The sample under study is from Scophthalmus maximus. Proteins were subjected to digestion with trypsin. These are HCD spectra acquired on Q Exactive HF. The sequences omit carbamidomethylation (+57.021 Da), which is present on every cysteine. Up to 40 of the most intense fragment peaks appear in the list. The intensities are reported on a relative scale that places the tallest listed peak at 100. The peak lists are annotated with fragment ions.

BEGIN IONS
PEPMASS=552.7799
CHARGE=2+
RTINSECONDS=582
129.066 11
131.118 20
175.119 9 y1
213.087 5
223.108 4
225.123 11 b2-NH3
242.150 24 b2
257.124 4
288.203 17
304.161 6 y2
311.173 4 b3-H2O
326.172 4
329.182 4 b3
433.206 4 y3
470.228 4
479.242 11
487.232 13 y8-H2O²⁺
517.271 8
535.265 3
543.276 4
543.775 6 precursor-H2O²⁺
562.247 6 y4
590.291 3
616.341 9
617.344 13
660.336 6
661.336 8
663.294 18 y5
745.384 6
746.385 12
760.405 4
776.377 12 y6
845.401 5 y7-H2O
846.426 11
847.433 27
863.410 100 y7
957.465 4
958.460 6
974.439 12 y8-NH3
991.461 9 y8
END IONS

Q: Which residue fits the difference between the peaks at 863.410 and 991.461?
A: Measured gap 128.051 versus residue mass 128.059: a match to glutamine (Q).

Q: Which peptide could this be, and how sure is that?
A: IQSLTEEER [firm, 99%]
Apparently also in the isolation window: GAQTEVNDLR (2+), giving 129.07 is b2 | 257.12 is b3 | 288.20 is y2 | 517.27 is y4 | 616.34 is y5 | 745.38 is y6 | 846.43 is y7